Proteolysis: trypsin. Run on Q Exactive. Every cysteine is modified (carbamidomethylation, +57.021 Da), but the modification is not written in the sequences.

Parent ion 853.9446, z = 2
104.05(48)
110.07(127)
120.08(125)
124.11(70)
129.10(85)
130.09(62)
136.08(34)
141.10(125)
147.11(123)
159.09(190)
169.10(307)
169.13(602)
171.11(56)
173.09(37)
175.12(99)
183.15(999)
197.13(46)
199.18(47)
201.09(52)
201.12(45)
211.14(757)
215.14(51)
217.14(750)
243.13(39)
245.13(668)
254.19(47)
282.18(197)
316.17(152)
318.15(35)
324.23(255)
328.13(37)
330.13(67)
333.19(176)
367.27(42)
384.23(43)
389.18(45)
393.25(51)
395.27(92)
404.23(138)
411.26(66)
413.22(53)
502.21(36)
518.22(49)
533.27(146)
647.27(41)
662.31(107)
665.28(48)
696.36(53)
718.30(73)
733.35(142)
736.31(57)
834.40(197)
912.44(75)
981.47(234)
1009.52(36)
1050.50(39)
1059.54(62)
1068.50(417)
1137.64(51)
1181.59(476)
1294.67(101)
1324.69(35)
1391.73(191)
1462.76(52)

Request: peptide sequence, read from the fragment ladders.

The neutral mass is 1705.875 Da for the 2+ precursor at m/z 853.9446.

y ions in order from the C-terminus, measured from water plus a proton (19.018):
y1 147.11: +128.09 = K
y2 333.19: +186.08 = W
y3 404.23: +71.04 = A
y4 533.27: +129.04 = E
y5 662.31: +129.04 = E
y6 733.35: +71.04 = A
y7 834.40: +101.05 = T
y8 981.47: +147.07 = F
y9 1068.50: +87.03 = S
y10 1181.59: +113.09 = L/I
y11 1294.67: +113.08 = L/I
y12 1391.73: +97.06 = P
y13 1462.76: +71.03 = A
Intact peptide (MH+) less the final y ion: 244.12 = perhaps F + P, or L/I + M (order unknown)

b series, N-terminal residue first, counted from a proton (1.007):
b2 245.13: +244.12 = perhaps F + P, or L/I + M (order unknown)
b3 316.17: +71.04 = A
b4 413.22: +97.05 = P

Combined: [244.12]APLLSFTAEEAWK. These steps give only the mass of each gap. Read L as L or I.

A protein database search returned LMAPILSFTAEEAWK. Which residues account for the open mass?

Gap 244.12 -> LM (244.125)
Calculated mass 1705.875 Da; observed 1705.875 Da.

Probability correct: 0.99
Ion assignments: 104.05 immonium M; 120.08 immonium F; 129.10 y1-H2O; 130.09 y1-NH3; 141.10 internal-AP-CO; 147.11 y1; 159.09 immonium W; 169.10 internal-AP; 173.09 internal-TA; 183.15 internal-PI-CO; 201.09 internal-AE; 201.12 internal-LS; 211.14 internal-PI; 217.14 a2; 245.13 b2; 282.18 internal-API; 316.17 b3; 324.23 internal-PIL; 330.13 internal-AEE; 333.19 y2; 395.27 internal-APIL; 404.23 y3; 411.26 internal-PILS; 413.22 b4; 533.27 y4; 662.31 y5; 696.36 y12++; 733.35 y6; 834.40 y7; 981.47 y8; 1050.50 y9-H2O; 1068.50 y9; 1181.59 y10; 1294.67 y11; 1391.73 y12; 1462.76 y13